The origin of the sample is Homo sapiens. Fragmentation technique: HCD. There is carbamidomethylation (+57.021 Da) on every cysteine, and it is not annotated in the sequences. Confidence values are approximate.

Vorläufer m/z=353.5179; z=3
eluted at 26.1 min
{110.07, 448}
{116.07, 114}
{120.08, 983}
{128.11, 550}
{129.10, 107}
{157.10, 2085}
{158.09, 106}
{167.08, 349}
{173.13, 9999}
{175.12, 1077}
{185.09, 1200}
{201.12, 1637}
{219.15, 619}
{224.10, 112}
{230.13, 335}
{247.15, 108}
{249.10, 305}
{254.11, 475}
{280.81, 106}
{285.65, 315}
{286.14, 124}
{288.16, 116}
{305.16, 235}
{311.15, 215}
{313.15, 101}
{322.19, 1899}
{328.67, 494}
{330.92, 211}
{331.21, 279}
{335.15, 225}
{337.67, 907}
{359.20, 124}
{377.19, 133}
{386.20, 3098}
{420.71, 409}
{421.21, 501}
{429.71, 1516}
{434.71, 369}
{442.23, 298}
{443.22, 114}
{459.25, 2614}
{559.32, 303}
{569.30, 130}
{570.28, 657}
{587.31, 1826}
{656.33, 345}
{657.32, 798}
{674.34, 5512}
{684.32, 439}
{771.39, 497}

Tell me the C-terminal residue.
Arginine, symbol R.

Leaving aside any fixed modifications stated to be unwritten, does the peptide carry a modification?
No reportable modification.

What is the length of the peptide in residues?
It contains 9 residues.

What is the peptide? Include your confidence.
SLSPSQHFR
Estimated probability: 0.99
Alternatives: -

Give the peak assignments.
y1: 175.12
y2: 322.19
y3: 459.25
y3 2+: 230.13
y4: 587.31
y5: 674.34
y5 2+: 337.67
y6: 771.39
y6 2+: 386.20
y7 2+: 429.71
b2: 201.12
b3: 288.16
y1-NH3: 158.09
y2-NH3: 305.16
y4-H2O: 569.30
y4-NH3: 570.28
y4-NH3 2+: 285.65
y5-H2O: 656.33
y5-NH3: 657.32
y5-H2O 2+: 328.67
y6-H2O 2+: 377.19
y7-H2O 2+: 420.71
a2: 173.13
internal SP-CO: 157.10
internal SP-H2O: 167.08
internal SP: 185.09
internal PSQ: 313.15
imm. H: 110.07
imm. F: 120.08

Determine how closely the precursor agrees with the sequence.
Theoretical m/z = 353.5174, thus error = +1.3 ppm.

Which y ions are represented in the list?
y1, y2, y3, y4, y5, y6 and y7.